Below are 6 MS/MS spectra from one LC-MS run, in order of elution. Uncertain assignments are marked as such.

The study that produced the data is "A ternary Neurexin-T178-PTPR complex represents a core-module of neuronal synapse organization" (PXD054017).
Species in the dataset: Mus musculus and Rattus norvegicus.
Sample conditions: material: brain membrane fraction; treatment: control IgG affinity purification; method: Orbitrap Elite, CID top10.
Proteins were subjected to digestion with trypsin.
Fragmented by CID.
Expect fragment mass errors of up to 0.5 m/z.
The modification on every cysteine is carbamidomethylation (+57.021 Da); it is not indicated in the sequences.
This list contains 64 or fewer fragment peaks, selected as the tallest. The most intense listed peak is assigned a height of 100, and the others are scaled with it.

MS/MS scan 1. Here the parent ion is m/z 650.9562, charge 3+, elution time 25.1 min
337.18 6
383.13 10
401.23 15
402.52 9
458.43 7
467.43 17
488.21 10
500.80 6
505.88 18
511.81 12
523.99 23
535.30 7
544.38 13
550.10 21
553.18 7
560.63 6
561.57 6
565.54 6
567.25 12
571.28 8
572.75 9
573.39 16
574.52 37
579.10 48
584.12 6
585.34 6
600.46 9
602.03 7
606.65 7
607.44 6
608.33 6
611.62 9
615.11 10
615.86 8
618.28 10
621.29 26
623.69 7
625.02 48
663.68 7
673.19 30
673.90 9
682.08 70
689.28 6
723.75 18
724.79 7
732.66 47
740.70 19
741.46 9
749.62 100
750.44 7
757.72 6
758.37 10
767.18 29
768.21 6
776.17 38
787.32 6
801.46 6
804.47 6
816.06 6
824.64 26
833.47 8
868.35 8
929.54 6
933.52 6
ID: ESSD(-h2o)STNTTIEDEDAKAR
Est. probability: 0.20
Alternatives: ESS(-h2o)DSTNTTIEDEDAKAR, 0.15; E(-h2o)SSDSTNTTIEDEDAKAR, 0.15; ESSDSTNTT(-h2o)IEDEDAKAR, 0.10; something unlisted, 0.40
The site of the modification is ambiguous.
Assigned peaks for the leading candidate:
337.18 6 ?
383.13 10 b4-H2O
401.23 15 b4
402.52 9 ?
458.43 7 ?
467.43 17 y8 2+
488.21 10 b5
500.80 6 ?
505.88 18 ?
511.81 12 ?
523.99 23 y9 2+
535.30 7 ?
544.38 13 ?
550.10 21 y15 3+
553.18 7 ?
560.63 6 ?
561.57 6 ?
565.54 6 ?
567.25 12 ?
571.28 8 b6-H2O
572.75 9 ?
573.39 16 ?
574.52 37 y10 2+ or b11 2+
579.10 48 y16 3+
584.12 6 ?
585.34 6 ?
600.46 9 ?
602.03 7 ?
606.65 7 ?
607.44 6 ?
608.33 6 ?
611.62 9 ?
615.11 10 ?
615.86 8 ?
618.28 10 ?
621.29 26 ?
623.69 7 ?
625.02 48 y11 2+
663.68 7 ?
673.19 30 ?
673.90 9 ?
682.08 70 y12 2+
689.28 6 y6
723.75 18 ?
724.79 7 ?
732.66 47 y13 2+
740.70 19 ?
741.46 9 ?
749.62 100 ?
750.44 7 ?
757.72 6 ?
758.37 10 ?
767.18 29 ?
768.21 6 ?
776.17 38 y14 2+
787.32 6 ?
801.46 6 ?
804.47 6 ?
816.06 6 ?
824.64 26 y15 2+
833.47 8 ?
868.35 8 ?
929.54 6 ?
933.52 6 y8

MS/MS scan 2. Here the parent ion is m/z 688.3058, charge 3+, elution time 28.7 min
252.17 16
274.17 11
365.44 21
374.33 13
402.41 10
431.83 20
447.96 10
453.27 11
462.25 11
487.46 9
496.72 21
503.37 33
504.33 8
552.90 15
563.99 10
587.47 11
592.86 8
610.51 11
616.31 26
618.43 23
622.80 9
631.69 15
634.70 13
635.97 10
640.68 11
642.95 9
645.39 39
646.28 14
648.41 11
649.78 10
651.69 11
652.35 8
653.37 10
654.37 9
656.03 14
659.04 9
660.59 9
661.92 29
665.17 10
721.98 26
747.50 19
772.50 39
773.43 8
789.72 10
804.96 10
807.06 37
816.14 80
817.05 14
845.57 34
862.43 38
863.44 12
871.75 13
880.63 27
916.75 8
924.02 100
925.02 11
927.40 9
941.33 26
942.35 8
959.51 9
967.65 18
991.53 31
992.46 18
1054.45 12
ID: not identified

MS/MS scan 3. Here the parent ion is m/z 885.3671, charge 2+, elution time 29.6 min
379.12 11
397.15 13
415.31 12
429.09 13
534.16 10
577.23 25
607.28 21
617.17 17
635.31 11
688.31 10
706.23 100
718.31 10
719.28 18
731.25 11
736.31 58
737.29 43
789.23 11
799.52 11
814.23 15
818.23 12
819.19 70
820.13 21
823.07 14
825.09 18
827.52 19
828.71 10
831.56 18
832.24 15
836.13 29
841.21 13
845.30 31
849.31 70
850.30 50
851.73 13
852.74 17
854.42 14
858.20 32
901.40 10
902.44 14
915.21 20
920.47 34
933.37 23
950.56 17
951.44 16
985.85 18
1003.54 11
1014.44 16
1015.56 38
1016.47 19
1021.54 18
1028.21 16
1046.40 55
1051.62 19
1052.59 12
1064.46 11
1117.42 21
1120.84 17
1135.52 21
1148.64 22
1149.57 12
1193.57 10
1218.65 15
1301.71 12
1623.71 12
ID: (fo)-ESSDSTNTTIEDEDAK
Est. probability: 0.75
Alternatives: ES(fo)SDSTNTTIEDEDAK, 0.05; ESS(fo)DSTNTTIEDEDAK, 0.05; something unlisted, 0.15
The site of the modification is ambiguous.
Assigned peaks for the leading candidate:
379.12 11 ?
397.15 13 ?
415.31 12 ?
429.09 13 b4-H2O
534.16 10 b5
577.23 25 y5
607.28 21 a6
617.17 17 b6-H2O
635.31 11 b6
688.31 10 y6-H2O
706.23 100 y6
718.31 10 ?
719.28 18 ?
731.25 11 b7-H2O
736.31 58 ?
737.29 43 ?
789.23 11 ?
799.52 11 ?
814.23 15 ?
818.23 12 ?
819.19 70 y7
820.13 21 y7 13C
823.07 14 ?
825.09 18 ?
827.52 19 ?
828.71 10 ?
831.56 18 ?
832.24 15 b8-H2O
836.13 29 ?
841.21 13 ?
845.30 31 ?
849.31 70 ?
850.30 50 ?
851.73 13 ?
852.74 17 ?
854.42 14 ?
858.20 32 ?
901.40 10 ?
902.44 14 y8-H2O
915.21 20 ?
920.47 34 y8
933.37 23 b9-H2O
950.56 17 ?
951.44 16 ?
985.85 18 ?
1003.54 11 y9-H2O
1014.44 16 ?
1015.56 38 ?
1016.47 19 ?
1021.54 18 y9
1028.21 16 ?
1046.40 55 b10-H2O
1051.62 19 ?
1052.59 12 ?
1064.46 11 b10
1117.42 21 y10-H2O
1120.84 17 ?
1135.52 21 y10
1148.64 22 ?
1149.57 12 ?
1193.57 10 b11
1218.65 15 ?
1301.71 12 ?
1623.71 12 b15

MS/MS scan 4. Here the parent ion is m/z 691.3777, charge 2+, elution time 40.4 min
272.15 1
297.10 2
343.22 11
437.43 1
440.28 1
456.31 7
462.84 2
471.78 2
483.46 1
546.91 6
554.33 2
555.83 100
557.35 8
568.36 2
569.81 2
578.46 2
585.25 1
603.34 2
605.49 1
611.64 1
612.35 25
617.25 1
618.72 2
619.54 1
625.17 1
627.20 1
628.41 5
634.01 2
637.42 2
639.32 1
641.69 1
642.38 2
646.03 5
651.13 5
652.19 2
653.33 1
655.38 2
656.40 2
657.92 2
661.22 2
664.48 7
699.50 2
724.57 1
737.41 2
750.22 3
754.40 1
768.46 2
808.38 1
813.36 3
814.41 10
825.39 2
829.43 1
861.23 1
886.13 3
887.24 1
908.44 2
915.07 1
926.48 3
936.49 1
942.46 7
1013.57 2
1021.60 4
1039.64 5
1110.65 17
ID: SALPAQS(fo)AATLPAR
Est. probability: 0.85
Alternatives: something unlisted, 0.15
Precursor mass error: +3.4 ppm
Assigned peaks:
272.15 1 ?
297.10 2 ?
343.22 11 y3
437.43 1 ?
440.28 1 ?
456.31 7 y4
462.84 2 ?
471.78 2 ?
483.46 1 ?
546.91 6 y11-H2O 2+
554.33 2 ?
555.83 100 y11 2+
557.35 8 y5
568.36 2 ?
569.81 2 ?
578.46 2 ?
585.25 1 ?
603.34 2 ?
605.49 1 ?
611.64 1 ?
612.35 25 y12 2+
617.25 1 ?
618.72 2 ?
619.54 1 ?
625.17 1 ?
627.20 1 ?
628.41 5 y6
634.01 2 ?
637.42 2 ?
639.32 1 ?
641.69 1 ?
642.38 2 ?
646.03 5 ?
651.13 5 ?
652.19 2 ?
653.33 1 ?
655.38 2 ?
656.40 2 ?
657.92 2 ?
661.22 2 ?
664.48 7 ?
699.50 2 y7
724.57 1 ?
737.41 2 b8-NH3
750.22 3 ?
754.40 1 ?
768.46 2 ?
808.38 1 ?
813.36 3 ?
814.41 10 y8
825.39 2 b9
829.43 1 ?
861.23 1 ?
886.13 3 ?
887.24 1 ?
908.44 2 ?
915.07 1 ?
926.48 3 b10
936.49 1 ?
942.46 7 y9
1013.57 2 y10
1021.60 4 b11-H2O
1039.64 5 b11
1110.65 17 y11

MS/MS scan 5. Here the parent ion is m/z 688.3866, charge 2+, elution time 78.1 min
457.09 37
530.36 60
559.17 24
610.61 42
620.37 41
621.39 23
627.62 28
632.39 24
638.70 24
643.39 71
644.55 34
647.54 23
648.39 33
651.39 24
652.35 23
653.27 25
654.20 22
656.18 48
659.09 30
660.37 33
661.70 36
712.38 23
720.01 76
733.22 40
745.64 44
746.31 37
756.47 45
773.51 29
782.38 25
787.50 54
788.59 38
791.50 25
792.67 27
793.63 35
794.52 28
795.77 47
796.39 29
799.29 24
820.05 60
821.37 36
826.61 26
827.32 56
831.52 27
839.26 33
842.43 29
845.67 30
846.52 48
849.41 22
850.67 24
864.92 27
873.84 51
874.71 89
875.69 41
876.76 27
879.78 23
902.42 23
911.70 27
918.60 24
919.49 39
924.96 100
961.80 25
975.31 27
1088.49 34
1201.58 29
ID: (fo)-LWEYLLELLR
Est. probability: 0.90
Alternatives: none in contention
Precursor mass error: +2.8 ppm
Assigned peaks:
457.09 37 b3
530.36 60 y4
559.17 24 ?
610.61 42 ?
620.37 41 b4
621.39 23 ?
627.62 28 ?
632.39 24 ?
638.70 24 ?
643.39 71 y5
644.55 34 y5 13C
647.54 23 ?
648.39 33 ?
651.39 24 ?
652.35 23 ?
653.27 25 ?
654.20 22 ?
656.18 48 ?
659.09 30 ?
660.37 33 ?
661.70 36 ?
712.38 23 ?
720.01 76 ?
733.22 40 b5
745.64 44 ?
746.31 37 ?
756.47 45 y6
773.51 29 ?
782.38 25 ?
787.50 54 ?
788.59 38 ?
791.50 25 ?
792.67 27 ?
793.63 35 ?
794.52 28 ?
795.77 47 ?
796.39 29 ?
799.29 24 ?
820.05 60 ?
821.37 36 ?
826.61 26 ?
827.32 56 ?
831.52 27 ?
839.26 33 ?
842.43 29 ?
845.67 30 ?
846.52 48 b6
849.41 22 ?
850.67 24 ?
864.92 27 ?
873.84 51 ?
874.71 89 ?
875.69 41 ?
876.76 27 ?
879.78 23 ?
902.42 23 y7-NH3
911.70 27 ?
918.60 24 ?
919.49 39 y7
924.96 100 ?
961.80 25 ?
975.31 27 b7
1088.49 34 b8
1201.58 29 b9

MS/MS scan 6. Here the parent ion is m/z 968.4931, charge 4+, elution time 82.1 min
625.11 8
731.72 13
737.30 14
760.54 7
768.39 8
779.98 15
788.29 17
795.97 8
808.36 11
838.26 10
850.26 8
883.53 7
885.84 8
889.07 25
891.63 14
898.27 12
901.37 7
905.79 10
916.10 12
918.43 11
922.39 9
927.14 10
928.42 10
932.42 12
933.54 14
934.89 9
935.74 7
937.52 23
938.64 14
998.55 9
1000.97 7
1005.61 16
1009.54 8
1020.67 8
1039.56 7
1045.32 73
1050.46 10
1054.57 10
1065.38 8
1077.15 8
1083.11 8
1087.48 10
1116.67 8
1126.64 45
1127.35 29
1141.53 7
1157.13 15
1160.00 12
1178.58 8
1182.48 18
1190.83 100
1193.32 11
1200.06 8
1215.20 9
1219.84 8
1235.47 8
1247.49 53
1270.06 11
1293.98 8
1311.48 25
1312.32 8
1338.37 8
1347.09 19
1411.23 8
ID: VHEEEIAELQAQIQYAQISVEMDVSSKPDLSAALK selected as M+1
Est. probability: 0.45
Alternatives: VHEEEIAELQAQIQ(deam)YAQISVEMDVSSKPDLSAALK, 0.25; VHEEEIAELQAQ(deam)IQYAQISVEMDVSSKPDLSAALK, 0.15; VHEEEIAELQAQIQYAQ(deam)ISVEMDVSSKPDLSAALK, 0.05; something unlisted, 0.10
Assigned peaks for the leading candidate:
625.11 8 ?
731.72 13 ?
737.30 14 b6
760.54 7 ?
768.39 8 ?
779.98 15 ?
788.29 17 ?
795.97 8 y15 2+
808.36 11 b7
838.26 10 ?
850.26 8 ?
883.53 7 ?
885.84 8 ?
889.07 25 y17 2+
891.63 14 b15 2+
898.27 12 ?
901.37 7 ?
905.79 10 ?
916.10 12 ?
918.43 11 ?
922.39 9 ?
927.14 10 b16 2+
928.42 10 ?
932.42 12 ?
933.54 14 ?
934.89 9 ?
935.74 7 ?
937.52 23 b8
938.64 14 b8 13C
998.55 9 ?
1000.97 7 ?
1005.61 16 ?
1009.54 8 y19 2+
1020.67 8 ?
1039.56 7 ?
1045.32 73 y20 2+ or y29 3+
1050.46 10 b9
1054.57 10 ?
1065.38 8 ?
1077.15 8 ?
1083.11 8 ?
1087.48 10 ?
1116.67 8 y11
1126.64 45 y21 2+
1127.35 29 ?
1141.53 7 ?
1157.13 15 b31 3+
1160.00 12 ?
1178.58 8 b10
1182.48 18 ?
1190.83 100 y22 2+
1193.32 11 ?
1200.06 8 ?
1215.20 9 ?
1219.84 8 ?
1235.47 8 ?
1247.49 53 y23 2+
1270.06 11 ?
1293.98 8 ?
1311.48 25 y24 2+
1312.32 8 ?
1338.37 8 ?
1347.09 19 y25 2+
1411.23 8 y26 2+